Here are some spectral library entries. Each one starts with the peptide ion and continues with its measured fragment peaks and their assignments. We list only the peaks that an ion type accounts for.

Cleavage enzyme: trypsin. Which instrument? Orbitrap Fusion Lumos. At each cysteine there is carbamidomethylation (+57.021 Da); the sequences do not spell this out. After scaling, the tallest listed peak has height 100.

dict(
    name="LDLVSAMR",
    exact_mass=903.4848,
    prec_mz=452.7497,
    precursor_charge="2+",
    ions={104.052: (3, "imm. M"), 112.087: (1, "imm. R-NH3"), 158.092: (2, "y1-NH3"), 175.118: (17, "y1"), 185.165: (13, "int(LV-CO)"), 201.123: (22, "a2"), 203.085: (1, "int(AM)"), 213.160: (3, "int(LV)"), 229.118: (40, "b2"), 282.181: (2, "int(LVS-H2O)"), 289.132: (9, "y2-NH3"), 300.191: (2, "int(LVS)"), 306.158: (4, "y2"), 314.207: (2, "a3"), 328.186: (1, "int(DLV)"), 342.202: (13, "b3"), 360.169: (3, "y3-NH3"), 377.195: (7, "y3"), 446.221: (1, "y4-H2O"), 447.202: (6, "y4-NH3"), 464.228: (100, "y4"), 545.286: (3, "y5-H2O"), 546.274: (2, "y5-NH3"), 563.295: (67, "y5"), 658.369: (1, "y6-H2O"), 659.358: (2, "y6-NH3"), 676.380: (69, "y6"), 773.392: (4, "y7-H2O"), 791.407: (56, "y7")}
)
Estimated probability: 0.99

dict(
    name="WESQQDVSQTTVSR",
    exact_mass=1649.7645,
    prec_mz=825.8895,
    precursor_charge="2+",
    ions={101.071: (4, "imm. Q"), 159.091: (37, "imm. W"), 175.119: (10, "y1"), 244.093: (4, "int(QD)"), 245.123: (3, "y2-NH3"), 262.151: (22, "y2"), 288.134: (19, "a2"), 316.129: (30, "b2"), 344.154: (6, "int(SQQ)"), 361.219: (10, "y3"), 385.151: (5, "b3-H2O"), 403.161: (11, "b3"), 459.182: (7, "int(SQQD)"), 462.267: (16, "y4"), 513.209: (4, "b4-H2O"), 514.193: (4, "b4-NH3"), 531.221: (4, "b4"), 563.314: (23, "y5"), 674.347: (3, "y6-NH3"), 691.372: (19, "y6"), 760.394: (4, "y7-H2O"), 761.378: (6, "y7-NH3"), 778.404: (100, "y7"), 859.463: (3, "y8-H2O"), 877.472: (57, "y8"), 974.485: (3, "y9-H2O"), 975.473: (3, "y9-NH3"), 992.498: (74, "y9"), 1102.546: (10, "y10-H2O"), 1103.532: (19, "y10-NH3"), 1120.556: (62, "y10"), 1230.605: (13, "y11-H2O"), 1231.591: (12, "y11-NH3"), 1248.615: (18, "y11"), 1317.628: (10, "y12-H2O"), 1335.647: (75, "y12"), 1446.669: (7, "y13-H2O"), 1464.691: (15, "y13")}
)
Estimated probability: 0.99